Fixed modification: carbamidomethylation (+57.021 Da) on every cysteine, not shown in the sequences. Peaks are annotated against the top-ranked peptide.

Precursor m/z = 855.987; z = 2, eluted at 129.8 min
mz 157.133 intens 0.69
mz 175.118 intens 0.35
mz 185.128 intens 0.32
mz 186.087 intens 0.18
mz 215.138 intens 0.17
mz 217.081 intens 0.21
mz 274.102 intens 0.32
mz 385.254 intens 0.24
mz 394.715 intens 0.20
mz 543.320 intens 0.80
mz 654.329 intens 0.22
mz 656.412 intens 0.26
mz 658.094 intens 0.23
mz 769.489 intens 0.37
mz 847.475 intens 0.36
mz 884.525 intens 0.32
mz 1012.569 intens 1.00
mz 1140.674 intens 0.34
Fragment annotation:
175.118,y1
385.254,y3
543.320,y5
656.412,y6
769.489,y7
884.525,y8
1012.569,y9
1140.674,y10
185.128,b2
157.133,a2
847.475,parent-NH3 2+
217.081,internal SE
274.102,internal SEG
Likeliest peptide: AISEGLKQDLLGTPIR 99%
Modified residues: none
Elemental formula: C75H131N21O24
Calculated mass: 1709.9676 Da
Intensity explained: 85%
Backbone bonds with an ion: 9 of 15
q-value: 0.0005
Observed mass: 1709.959 Da
Order not shown by the fragments: A1-I2, S3-L6, G12-T13, P14-I15

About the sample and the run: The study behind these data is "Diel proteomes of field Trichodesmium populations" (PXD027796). Sample details: organism: Trichodesmium; material: colonies of mixed morphology; setting: open ocean surface, subtropical Atlantic; extract: SDS protein extract, tryptic digest. Enzyme: trypsin. Spectrometer: Q Exactive HF.